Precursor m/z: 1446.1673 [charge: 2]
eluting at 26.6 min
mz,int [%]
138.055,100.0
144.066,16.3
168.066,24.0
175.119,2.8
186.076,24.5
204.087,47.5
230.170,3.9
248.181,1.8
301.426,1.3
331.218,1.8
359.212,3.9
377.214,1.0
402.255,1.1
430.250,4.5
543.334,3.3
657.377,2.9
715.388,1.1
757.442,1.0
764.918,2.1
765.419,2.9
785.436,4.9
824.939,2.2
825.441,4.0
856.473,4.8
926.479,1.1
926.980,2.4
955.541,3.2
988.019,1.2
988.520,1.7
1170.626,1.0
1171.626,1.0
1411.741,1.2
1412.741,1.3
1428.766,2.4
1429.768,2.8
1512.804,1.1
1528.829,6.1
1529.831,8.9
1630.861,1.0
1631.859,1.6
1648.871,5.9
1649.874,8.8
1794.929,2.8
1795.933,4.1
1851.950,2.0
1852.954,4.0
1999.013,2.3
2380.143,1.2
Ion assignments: oxonium HexNAc fragment at 138.06, oxonium HexNAc at 204.09, oxonium HexNAc-H2O at 186.08, oxonium HexNAc-2H2O at 168.07, oxonium HexNAc fragment at 144.07, Y1 M+1 at 1649.87, Y1 at 1648.87, b5 at 785.44, b6 at 856.47, b2 at 430.25, Y1+Fuc M+1 at 1795.93, Y2 M+1 at 1852.95, Y1^2+ M+1 at 825.44, whole tag at 230.17, b1 at 359.21, b3 at 543.33, b7 at 955.54, b4 at 657.38, Y1+Fuc at 1794.93, y1 at 175.12, Y2^2+ M+1 at 926.98, Y1^2+ at 824.94, Y2 at 1851.95, a1 at 331.22, a2 at 402.26, Y2^2+ at 926.48, a5 at 757.44, y3 at 377.21, b9 M+1 at 1171.63, b9 at 1170.63
Proposed peptides:
* (tmt)-EALNQAVN(HexNAc4Hex3Fuc1)TTR as its M+1 isotope (90%)
PTMs: a TMT 6/10/11-plex tag on the N-terminus and an N-glycan of composition HexNAc4Hex3Fuc1 on N8
Chemical formula: C113[13C]4H197N22[15N]O60
Theoretical neutral mass: 2889.3176 Da
Intensity explained: 87%
Backbone bonds with an ion: 10 of 10
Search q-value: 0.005
Precursor neutral mass: 2890.320 Da (M+1 peak)
Order not shown by the fragments: none

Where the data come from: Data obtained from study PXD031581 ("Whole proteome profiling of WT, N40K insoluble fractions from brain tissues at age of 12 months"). The sample was sourced from Mus musculus. Experimental condition: run type: fraction series; material: hippocampus; time: 12 months of age; extract: RIPA-insoluble fraction (8 M urea, 2% SDS); tmt mix: wild type and N40K transgenic; fraction: 33. Proteolytic enzyme: trypsin. Instrument: Q Exactive HF, HCD.